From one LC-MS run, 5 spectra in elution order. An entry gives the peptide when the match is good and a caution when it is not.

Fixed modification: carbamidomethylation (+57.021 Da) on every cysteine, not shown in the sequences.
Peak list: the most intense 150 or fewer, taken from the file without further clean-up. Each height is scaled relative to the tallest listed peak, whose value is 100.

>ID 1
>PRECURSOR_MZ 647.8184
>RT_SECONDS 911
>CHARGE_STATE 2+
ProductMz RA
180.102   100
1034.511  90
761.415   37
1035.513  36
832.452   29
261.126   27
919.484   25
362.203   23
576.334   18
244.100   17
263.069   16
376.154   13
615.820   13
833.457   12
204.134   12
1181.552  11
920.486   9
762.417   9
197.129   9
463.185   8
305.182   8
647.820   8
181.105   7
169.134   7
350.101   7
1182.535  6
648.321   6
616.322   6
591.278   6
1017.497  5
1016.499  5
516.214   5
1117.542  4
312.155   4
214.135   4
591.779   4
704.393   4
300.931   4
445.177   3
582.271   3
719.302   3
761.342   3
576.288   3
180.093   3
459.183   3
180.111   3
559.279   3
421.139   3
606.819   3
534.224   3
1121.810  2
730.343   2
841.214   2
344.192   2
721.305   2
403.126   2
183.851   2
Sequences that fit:
- IM(+15.99)DSAGQK(+86.04)GTGK - probable, 90%
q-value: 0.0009 | Order taken from the database: G11-K12
Annotated peaks:
1034.511 → y10
761.415 → y7
1035.513 → y10 isotope
832.452 → y8
261.126 → b2
919.484 → y9
362.203 → y4
576.334 → y5
263.069 → internal M(+15.99)D
376.154 → b3
615.820 → prec-CH4SO++
833.457 → y8 isotope
204.134 → y2
1181.552 → y11
920.486 → y9 isotope
762.417 → y7 isotope
197.129 → b2-CH4SO
463.185 → b4
305.182 → y3
647.820 → prec++
350.101 → internal M(+15.99)DS
648.321 → prec++ isotope
616.322 → prec-CH4SO++ isotope
591.278 → y11++
1017.497 → y10-H2O isotope
1016.499 → y10-H2O
516.214 → b5-H2O
1117.542 → y11-CH4SO
312.155 → b3-CH4SO
591.779 → y11++ isotope
704.393 → y6
445.177 → b4-H2O
582.271 → y11-H2O++
719.302 → b7
559.279 → y11-CH4SO++
421.139 → internal M(+15.99)DSA
534.224 → b5
344.192 → y4-H2O

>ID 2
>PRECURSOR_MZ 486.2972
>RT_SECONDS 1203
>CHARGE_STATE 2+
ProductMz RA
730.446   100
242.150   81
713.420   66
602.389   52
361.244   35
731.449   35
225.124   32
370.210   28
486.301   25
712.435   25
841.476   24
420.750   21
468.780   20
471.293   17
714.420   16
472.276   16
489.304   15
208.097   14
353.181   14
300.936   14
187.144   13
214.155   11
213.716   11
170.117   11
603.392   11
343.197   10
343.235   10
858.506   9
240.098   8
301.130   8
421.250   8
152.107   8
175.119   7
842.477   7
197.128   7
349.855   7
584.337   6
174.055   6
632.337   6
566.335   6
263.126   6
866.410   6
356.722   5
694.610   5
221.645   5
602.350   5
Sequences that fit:
- LQQLQK(+86.04)K - possible, 60%
- LQQLQKK(+86.04) - unlikely, 30%
Annotated peaks (top candidate):
730.446 → y5
242.150 → b2
713.420 → y5-NH3
602.389 → y4
361.244 → y2
731.449 → y5 isotope
225.124 → b2-NH3
370.210 → b3
486.301 → prec++
841.476 → y6-NH3
471.293 → y3-H2O
714.420 → y5-NH3 isotope
472.276 → y3-NH3
489.304 → y3
353.181 → b3-NH3
214.155 → a2
603.392 → y4 isotope
343.197 → internal QK(+86.04)
343.235 → y2-H2O
858.506 → y6
842.477 → y6-NH3 isotope
584.337 → internal QLQK(+86.04)

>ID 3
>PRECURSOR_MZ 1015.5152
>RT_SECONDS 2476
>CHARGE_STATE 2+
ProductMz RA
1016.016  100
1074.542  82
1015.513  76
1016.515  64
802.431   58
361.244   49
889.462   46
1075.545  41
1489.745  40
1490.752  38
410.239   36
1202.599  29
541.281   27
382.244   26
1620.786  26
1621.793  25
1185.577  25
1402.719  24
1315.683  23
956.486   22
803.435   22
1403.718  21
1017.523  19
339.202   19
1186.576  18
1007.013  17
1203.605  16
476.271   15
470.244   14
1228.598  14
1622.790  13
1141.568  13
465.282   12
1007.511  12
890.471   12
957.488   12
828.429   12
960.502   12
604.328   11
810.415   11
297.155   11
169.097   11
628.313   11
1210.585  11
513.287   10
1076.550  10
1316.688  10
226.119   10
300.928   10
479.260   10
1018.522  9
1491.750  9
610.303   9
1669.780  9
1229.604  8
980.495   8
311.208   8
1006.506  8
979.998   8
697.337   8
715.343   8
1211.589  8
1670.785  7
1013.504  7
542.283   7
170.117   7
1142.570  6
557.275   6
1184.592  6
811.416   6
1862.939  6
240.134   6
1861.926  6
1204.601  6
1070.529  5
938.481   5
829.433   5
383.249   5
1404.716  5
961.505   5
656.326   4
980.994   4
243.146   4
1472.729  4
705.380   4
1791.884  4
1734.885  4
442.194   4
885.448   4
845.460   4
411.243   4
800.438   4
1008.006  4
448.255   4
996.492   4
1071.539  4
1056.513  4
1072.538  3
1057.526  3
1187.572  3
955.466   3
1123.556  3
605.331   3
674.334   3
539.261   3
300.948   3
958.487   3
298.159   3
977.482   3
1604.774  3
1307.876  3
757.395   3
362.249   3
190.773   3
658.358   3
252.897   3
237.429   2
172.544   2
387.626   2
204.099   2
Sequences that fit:
- APAGLMSSLQGGASPTQDK(+86.04)K - probable, 90%
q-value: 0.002 | Order taken from the database: K19-K20
Annotated peaks:
1016.016 → prec++ isotope
1074.542 → y10
1015.513 → prec++
1016.515 → prec++ 2nd isotope
802.431 → y6
361.244 → y2
889.462 → y7
1075.545 → y10 isotope
1489.745 → y14
1490.752 → y14 isotope
410.239 → b5
1202.599 → y11
541.281 → b6
382.244 → a5
1620.786 → y15
1621.793 → y15 isotope
1185.577 → y11-NH3
1402.719 → y13
1315.683 → y12
956.486 → b10
803.435 → y6 isotope
1403.718 → y13 isotope
339.202 → internal PAGL
1186.576 → y11-NH3 isotope
1007.013 → prec-H2O++ isotope
1203.605 → y11 isotope
476.271 → y3
470.244 → internal PAGLM
1228.598 → b14
1622.790 → y15 2nd isotope
1141.568 → b13
1007.511 → prec-H2O++ 2nd isotope
890.471 → y7 isotope
957.488 → b10 isotope
828.429 → b9
960.502 → y8
604.328 → y4
810.415 → b9-H2O
297.155 → b4
169.097 → b2
628.313 → b7
1210.585 → b14-H2O
513.287 → a6
1076.550 → y10 2nd isotope
1316.688 → y12 isotope
226.119 → internal PAG
1491.750 → y14 2nd isotope
610.303 → b7-H2O
1669.780 → b18
1229.604 → b14 isotope
980.495 → y19++ isotope
1006.506 → prec-H2O++
979.998 → y19++
697.337 → b8-H2O
715.343 → b8
1211.589 → b14-H2O isotope
1670.785 → b18 isotope
1013.504 → b11
542.283 → b6 isotope
1142.570 → b13 isotope
557.275 → internal PAGLMS
1184.592 → y11-H2O
811.416 → b9-H2O isotope
1862.939 → y18 isotope
240.134 → b3
1861.926 → y18
1204.601 → y11 2nd isotope
1070.529 → b12
938.481 → b10-H2O
829.433 → b9 isotope
383.249 → a5 isotope
1404.716 → y13 2nd isotope
961.505 → y8 isotope
656.326 → internal PTQDK(+86.04)
980.994 → y19++ 2nd isotope
1472.729 → y14-NH3
705.380 → y5
442.194 → internal PTQD
411.243 → b5 isotope
800.438 → a9
1008.006 → prec-H2O++ 3rd isotope
1071.539 → b12 isotope
1072.538 → b12 2nd isotope
1187.572 → y11-NH3 2nd isotope
1123.556 → b13-H2O
605.331 → y4 isotope
958.487 → b10 2nd isotope
298.159 → b4 isotope
362.249 → y2 isotope

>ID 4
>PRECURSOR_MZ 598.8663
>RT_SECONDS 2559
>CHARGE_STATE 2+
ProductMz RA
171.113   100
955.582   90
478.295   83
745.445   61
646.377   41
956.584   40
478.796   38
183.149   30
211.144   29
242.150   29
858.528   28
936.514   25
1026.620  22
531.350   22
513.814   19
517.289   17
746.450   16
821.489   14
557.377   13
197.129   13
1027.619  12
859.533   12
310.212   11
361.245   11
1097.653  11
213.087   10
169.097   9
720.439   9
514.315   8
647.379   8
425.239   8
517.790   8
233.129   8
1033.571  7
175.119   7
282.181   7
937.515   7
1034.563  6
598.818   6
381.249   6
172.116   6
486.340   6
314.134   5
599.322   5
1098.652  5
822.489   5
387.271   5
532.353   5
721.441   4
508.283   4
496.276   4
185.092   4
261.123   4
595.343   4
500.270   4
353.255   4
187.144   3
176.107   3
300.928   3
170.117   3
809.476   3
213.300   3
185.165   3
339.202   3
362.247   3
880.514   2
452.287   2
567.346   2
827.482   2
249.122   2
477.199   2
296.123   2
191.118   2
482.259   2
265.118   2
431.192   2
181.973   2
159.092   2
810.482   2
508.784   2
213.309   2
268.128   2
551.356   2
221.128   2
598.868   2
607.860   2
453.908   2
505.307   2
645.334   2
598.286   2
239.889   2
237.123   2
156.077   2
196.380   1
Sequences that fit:
- VAAPLVDGLKK(+86.04) - possible, 55%
- VAAPLVDGLK(+86.04)K - unlikely, 35%
Annotated peaks (top candidate):
171.113 → b2
955.582 → y8
478.295 → y8++
745.445 → y6
646.377 → y5
956.584 → y8 isotope
478.796 → y8++ isotope
183.149 → internal PL-CO
211.144 → internal PL
242.150 → b3
858.528 → y7
1026.620 → y9
531.350 → y4
513.814 → y9++
746.450 → y6 isotope
1027.619 → y9 isotope
859.533 → y7 isotope
310.212 → internal PLV
361.245 → y2
1097.653 → y10
169.097 → internal AP
514.315 → y9++ isotope
647.379 → y5 isotope
425.239 → internal PLVD
282.181 → internal APL
381.249 → internal APLV
172.116 → b2 isotope
1098.652 → y10 isotope
532.353 → y4 isotope
595.343 → internal PLVDGL
339.202 → b4
362.247 → y2 isotope
452.287 → b5
482.259 → internal PLVDG
551.356 → b6
598.868 → prec++

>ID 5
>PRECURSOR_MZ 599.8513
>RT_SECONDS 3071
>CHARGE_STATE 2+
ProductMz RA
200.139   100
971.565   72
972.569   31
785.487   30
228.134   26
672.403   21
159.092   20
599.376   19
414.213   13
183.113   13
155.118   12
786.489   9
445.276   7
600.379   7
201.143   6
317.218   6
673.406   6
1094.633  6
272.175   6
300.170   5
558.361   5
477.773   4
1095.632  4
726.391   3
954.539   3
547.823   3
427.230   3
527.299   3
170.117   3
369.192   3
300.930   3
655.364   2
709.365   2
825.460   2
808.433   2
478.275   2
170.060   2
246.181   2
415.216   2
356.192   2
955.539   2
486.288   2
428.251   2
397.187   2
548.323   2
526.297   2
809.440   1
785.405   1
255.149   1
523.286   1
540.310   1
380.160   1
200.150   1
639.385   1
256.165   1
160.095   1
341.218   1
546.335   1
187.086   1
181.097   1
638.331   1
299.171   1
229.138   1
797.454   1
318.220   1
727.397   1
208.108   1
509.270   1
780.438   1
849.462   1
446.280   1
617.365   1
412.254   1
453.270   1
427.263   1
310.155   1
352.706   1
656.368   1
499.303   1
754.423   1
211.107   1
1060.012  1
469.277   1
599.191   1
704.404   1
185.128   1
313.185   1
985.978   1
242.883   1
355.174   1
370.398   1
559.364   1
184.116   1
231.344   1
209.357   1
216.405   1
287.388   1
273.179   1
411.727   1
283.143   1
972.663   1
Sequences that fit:
- NIWLNLQAVK - confident, 99%
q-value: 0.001 | Order taken from the database: N1-I2, V9-K10
Annotated peaks:
200.139 → a2
971.565 → y8
972.569 → y8 isotope
785.487 → y7
228.134 → b2
672.403 → y6
159.092 → imm. W
414.213 → b3
786.489 → y7 isotope
445.276 → y4
201.143 → a2 isotope
317.218 → y3
673.406 → y6 isotope
272.175 → internal IW-CO
300.170 → internal IW
558.361 → y5
477.773 → y8-NH3++
954.539 → y8-NH3
427.230 → internal NLQA
527.299 → b4
478.275 → y8-NH3++ isotope
246.181 → y2
415.216 → b3 isotope
356.192 → internal NLQ
955.539 → y8-NH3 isotope
486.288 → y8++
428.251 → y4-NH3
397.187 → b3-NH3
160.095 → imm. W isotope
341.218 → internal LNL
299.171 → internal QAV
229.138 → b2 isotope
318.220 → y3 isotope
446.280 → y4 isotope
412.254 → internal LQAV
427.263 → y4-H2O
499.303 → a4
754.423 → b6
211.107 → b2-NH3
469.277 → internal LNLQ
313.185 → internal LQA
559.364 → y5 isotope
273.179 → internal IW-CO isotope

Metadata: Proteome-wide survey of lysine lactylation in the necrotrophic plant pathogen Botrytis cinerea. Mycelial proteins from a pooled set of cultures were digested, lactylated peptides were enriched with a pan anti-lactyllysine antibody and identified by LC-MS/MS; there is no comparison between conditions. Mycelia grown in YEPD, lysed in urea buffer, TCA/acetone precipitated, trypsin digested, high-pH reverse-phase fractionated, anti-lactyllysine immunoaffinity enriched; nanoLC C18 reversed-phase, Q Exactive Orbitrap data-dependent MS/MS. Experimental condition: organism: Botrytis cinerea; strain: B05.10; material: mycelium; genotype: wild type; medium: YEPD; extract: anti-lactyllysine enriched tryptic peptides. Protease: trypsin. Instrument and fragmentation method: Q Exactive HF, HCD.